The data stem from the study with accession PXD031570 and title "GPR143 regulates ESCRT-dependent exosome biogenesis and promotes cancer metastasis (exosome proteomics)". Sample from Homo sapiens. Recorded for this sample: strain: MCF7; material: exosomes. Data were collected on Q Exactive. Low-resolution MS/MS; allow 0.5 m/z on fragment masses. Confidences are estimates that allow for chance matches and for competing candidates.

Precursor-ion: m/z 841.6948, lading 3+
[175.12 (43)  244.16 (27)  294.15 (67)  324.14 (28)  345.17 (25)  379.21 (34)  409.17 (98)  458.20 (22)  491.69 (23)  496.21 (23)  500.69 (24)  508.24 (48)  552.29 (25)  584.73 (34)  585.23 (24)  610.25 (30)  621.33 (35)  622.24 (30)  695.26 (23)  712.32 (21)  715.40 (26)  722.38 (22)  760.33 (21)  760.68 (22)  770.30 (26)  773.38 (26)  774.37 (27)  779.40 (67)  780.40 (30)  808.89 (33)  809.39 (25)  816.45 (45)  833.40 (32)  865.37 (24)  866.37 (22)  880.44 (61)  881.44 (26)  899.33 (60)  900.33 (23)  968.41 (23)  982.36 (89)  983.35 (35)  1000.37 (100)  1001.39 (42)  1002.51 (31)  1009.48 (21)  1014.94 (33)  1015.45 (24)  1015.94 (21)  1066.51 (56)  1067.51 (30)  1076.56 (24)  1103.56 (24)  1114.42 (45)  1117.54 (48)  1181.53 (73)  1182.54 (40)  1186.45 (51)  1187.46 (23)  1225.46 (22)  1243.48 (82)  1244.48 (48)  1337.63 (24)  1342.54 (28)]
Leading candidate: no reliable match
Measured neutral mass: 2522.063 Da